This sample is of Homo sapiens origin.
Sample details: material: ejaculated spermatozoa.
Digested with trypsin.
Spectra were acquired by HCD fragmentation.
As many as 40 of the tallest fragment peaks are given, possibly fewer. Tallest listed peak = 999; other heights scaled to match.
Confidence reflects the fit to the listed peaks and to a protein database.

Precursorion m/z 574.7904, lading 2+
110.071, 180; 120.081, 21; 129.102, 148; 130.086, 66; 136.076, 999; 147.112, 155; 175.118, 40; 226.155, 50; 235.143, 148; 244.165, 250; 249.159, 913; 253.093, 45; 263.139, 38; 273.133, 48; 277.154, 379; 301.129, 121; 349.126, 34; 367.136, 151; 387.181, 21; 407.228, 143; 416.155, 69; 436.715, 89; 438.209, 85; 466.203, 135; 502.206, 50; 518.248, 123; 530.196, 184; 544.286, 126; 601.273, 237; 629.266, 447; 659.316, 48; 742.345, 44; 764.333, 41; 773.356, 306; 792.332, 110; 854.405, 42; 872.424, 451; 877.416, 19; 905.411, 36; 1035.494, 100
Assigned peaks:
y1: 147.112
y2: 244.165
y3: 407.228
y4: 544.286
y5: 659.316
y6: 773.356
y6^2+: 387.181
y7: 872.424
y7^2+: 436.715
y8: 1035.494
y8^2+: 518.248
b2: 277.154
b6: 742.345
b7: 905.411
y1-H2O: 129.102
y1-NH3: 130.086
y2-H2O: 226.155
a2: 249.159
a7: 877.416
int(YV-CO): 235.143
int(DH): 253.093
int(YV): 263.139
int(HY-CO): 273.133
int(HY): 301.129
int(NDH): 367.136
int(DHY): 416.155
int(VNDH): 466.203
int(NDHY): 530.196
imm H: 110.071
imm Y: 136.076
Proposed sequence: LYVNDHYPK
Reliability: 0.99
Precursor mass error: +0.0 ppm | Intensity explained: 83% | Protein's organism: Homo sapiens | Observed mass: 1147.566 Da | Order taken from the database: none